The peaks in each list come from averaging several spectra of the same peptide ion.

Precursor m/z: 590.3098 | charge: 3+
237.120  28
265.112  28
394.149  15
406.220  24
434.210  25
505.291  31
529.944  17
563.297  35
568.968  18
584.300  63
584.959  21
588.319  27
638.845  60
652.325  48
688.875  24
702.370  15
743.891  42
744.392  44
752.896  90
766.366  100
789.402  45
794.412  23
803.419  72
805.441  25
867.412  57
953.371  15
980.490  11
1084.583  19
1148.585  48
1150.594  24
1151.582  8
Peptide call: YTEVKPALTNM(ox)VSATK 0.99
Modified residues: oxidation on M11 | Elemental formula: C77H129N19O26S | Theoretical neutral mass: 1767.9077 Da | Explained intensity: 83% | Bond coverage: 10 of 15 | Stretches of unproven order: E3-V4, P6-A7, S13-K16
Annotation: y4 = 406.220, y5 +V = 505.291, y6 +M(ox) = 652.325, y7 +N = 766.366, y8 +T = 867.412, y8++ = 434.210, y9 +L = 980.490, y11 +PA = 1148.585, y12++ +K = 638.845, y14++ +EV = 752.896, y15++ +T = 803.419, b2 +YT = 265.112, b7 = 789.402, y6-CH4SO = 588.319, y7-CH4SO = 702.370, y11-CH4SO = 1084.583, y14-H2O++ = 743.891, y15-H2O++ = 794.412, a2 = 237.120, p-CH4SO+++ = 568.968, p-H2O+++ = 584.300, y14-H2O++ M+1 = 744.392

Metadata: Species of origin: Zea mays. Frag. method: CID.